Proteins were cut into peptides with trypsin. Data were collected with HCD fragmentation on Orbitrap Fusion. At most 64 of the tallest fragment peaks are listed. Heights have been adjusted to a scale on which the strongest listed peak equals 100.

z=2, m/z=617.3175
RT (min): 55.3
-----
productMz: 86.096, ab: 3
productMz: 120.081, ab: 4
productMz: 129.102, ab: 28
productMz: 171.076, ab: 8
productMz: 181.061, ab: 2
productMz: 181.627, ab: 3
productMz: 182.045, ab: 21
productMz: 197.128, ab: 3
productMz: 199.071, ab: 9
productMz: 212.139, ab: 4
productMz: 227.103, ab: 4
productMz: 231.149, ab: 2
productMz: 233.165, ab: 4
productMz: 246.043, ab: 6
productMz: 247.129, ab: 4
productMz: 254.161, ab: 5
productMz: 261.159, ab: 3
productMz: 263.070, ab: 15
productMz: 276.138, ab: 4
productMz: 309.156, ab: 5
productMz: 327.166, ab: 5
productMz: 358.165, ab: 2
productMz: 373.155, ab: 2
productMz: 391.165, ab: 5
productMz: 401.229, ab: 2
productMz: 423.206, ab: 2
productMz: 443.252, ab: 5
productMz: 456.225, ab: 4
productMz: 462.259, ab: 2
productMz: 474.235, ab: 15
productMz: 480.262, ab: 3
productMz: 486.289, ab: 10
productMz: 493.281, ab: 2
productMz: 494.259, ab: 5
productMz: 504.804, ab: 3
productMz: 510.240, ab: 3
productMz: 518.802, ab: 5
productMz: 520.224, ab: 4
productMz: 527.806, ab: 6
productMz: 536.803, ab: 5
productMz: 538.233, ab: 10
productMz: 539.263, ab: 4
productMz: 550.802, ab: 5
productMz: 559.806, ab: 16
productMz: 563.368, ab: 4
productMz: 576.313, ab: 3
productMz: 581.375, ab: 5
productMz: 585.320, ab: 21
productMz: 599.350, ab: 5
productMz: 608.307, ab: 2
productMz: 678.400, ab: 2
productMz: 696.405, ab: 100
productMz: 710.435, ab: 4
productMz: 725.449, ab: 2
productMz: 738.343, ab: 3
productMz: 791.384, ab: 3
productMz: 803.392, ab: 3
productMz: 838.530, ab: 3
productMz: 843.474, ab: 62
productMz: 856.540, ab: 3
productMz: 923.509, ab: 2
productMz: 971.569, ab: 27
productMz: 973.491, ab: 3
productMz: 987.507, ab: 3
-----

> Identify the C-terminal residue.
Residue: aspartate (D).

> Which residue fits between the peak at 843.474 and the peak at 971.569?
A difference of 128.095 is observed; it matches lysine (K), residue mass 128.095.

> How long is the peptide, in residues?
Peptide length = 10 residues.

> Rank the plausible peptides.
DM(+15.99)KFPRPVLD (prob. 0.99)

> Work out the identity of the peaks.
86.10 L/I immonium, 120.08 F immonium, 197.13 internal PV, 199.07 b2-64, 247.13 y2, 254.16 internal PR, 263.07 b2, 276.14 internal M(+15.99)K, 327.17 b3-64, 373.16 b3-18, 391.17 b3, 401.23 internal FPR, 423.21 internal M(+15.99)KF, 443.25 y4, 474.24 b4-64, 486.29 y8^2, 494.26 b8^2, 510.24 a4, 520.22 b4-18, 527.81 y9-64^2, 538.23 b4, 550.80 b9^2, 559.81 y9^2, 563.37 internal PRPVL, 585.32 precursor-64^2, 599.35 y5, 678.40 y6-18, 696.41 y6, 791.38 b6, 843.47 y7, 923.51 b8-64, 971.57 y8, 987.51 b8

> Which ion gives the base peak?
m/z 696.405 is due to y6, that is, the last 6 residues (PRPVLD), charge 1+.

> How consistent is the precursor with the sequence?
-1.5 ppm, based on a calculated m/z of 617.3184.

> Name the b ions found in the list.
b2, b3, b4, b6, b8 and b9.

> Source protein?
DEAD-box ATP-dependent RNA helicase 35 (RH35, Q9LU46), residues 150 to 159.